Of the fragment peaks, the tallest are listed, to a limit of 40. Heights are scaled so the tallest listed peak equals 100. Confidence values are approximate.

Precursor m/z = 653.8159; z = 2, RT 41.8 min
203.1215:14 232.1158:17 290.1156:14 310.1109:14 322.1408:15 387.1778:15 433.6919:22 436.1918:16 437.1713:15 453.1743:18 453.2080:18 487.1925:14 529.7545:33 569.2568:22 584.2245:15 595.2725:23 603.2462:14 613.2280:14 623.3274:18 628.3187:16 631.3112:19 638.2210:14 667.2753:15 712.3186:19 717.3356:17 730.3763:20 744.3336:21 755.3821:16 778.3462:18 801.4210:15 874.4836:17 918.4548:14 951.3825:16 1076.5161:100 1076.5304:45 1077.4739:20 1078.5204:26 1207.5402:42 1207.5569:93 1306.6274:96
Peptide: VMSAYDHGIWK (99%)
Theoretical neutral mass: 1305.6176 Da; Precursor mass error: -0.3 ppm; Explained intensity: 47%; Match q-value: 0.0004; Observed mass: 1305.617 Da; Order taken from the database: S3-A4, H7-K11
Fragment ions: y6 = 755.3821; y7 = 918.4548; y9 = 1076.5161; y10 = 1207.5569; b6 = 667.2753; y5-NH3 = 623.3274; y9-H2O++ = 529.7545; y10-H2O++ = 595.2725; a2 = 203.1215; parent = 1306.6274; int MSA = 290.1156; int SAY = 322.1408; int AYDH = 487.1925

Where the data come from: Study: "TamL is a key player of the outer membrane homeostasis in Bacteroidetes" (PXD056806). Material from Flavobacterium johnsoniae was analysed. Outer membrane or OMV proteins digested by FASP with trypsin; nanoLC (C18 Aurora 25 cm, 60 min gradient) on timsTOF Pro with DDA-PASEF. The sample: medium: CYE medium. Peptides were produced with trypsin as the protease. Recorded on timsTOF Pro.